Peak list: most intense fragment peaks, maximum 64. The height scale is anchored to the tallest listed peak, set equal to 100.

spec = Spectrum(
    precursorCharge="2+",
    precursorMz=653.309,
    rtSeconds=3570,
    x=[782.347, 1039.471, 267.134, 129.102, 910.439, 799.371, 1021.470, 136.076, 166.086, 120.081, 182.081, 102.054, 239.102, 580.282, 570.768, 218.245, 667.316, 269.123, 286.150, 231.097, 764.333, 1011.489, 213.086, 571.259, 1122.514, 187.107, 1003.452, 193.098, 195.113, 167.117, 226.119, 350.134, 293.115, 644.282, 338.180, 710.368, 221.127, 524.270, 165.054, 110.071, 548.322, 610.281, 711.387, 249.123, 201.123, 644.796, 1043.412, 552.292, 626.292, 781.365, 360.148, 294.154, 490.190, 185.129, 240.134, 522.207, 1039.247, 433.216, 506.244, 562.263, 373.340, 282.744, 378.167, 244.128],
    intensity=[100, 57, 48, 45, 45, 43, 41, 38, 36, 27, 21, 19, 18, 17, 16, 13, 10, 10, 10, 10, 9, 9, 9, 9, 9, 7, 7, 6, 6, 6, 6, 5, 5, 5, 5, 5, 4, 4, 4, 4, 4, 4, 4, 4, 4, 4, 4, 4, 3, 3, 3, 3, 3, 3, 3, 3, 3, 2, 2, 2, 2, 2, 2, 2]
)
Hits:
#1 ERFFSDKETF [secure, 99%]
Modifications: none
Elemental formula: C60H84N14O19
Calculated monoisotopic mass: 1304.6037 Da
Explained intensity: 63%
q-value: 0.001
Protein match: ADP-dependent glucokinase (ADPGK, Q9BRR6)
Protein's organism: Homo sapiens
Order taken from the database: E1-R2
Peak identities: {"166.086": "y1", "267.134": "y2", "524.270": "y4", "286.150": "b2", "433.216": "b3", "580.282": "b4", "667.316": "b5", "782.347": "b6", "910.439": "b7", "1039.471": "b8", "570.768": "b9 2+", "249.123": "y2-H2O", "378.167": "y3-H2O", "1003.452": "y8-NH3", "269.123": "b2-NH3", "764.333": "b6-H2O", "1021.470": "b8-H2O", "1122.514": "b9-H2O", "562.263": "b9-NH3 2+", "102.054": "a1", "552.292": "a4", "1011.489": "a8", "644.796": "precursor-NH3 2+", "213.086": "int. ET-H2O", "231.097": "int. ET", "244.128": "int. DK", "350.134": "int. FSD", "120.081": "imm(F)"}

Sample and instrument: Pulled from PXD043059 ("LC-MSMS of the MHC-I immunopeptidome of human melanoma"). Sample species: Homo sapiens. Conditions of this sample: extract: MHC class I immunoprecipitated peptides. These peptides were analyzed without prior protease digestion. Measured on orbitrap.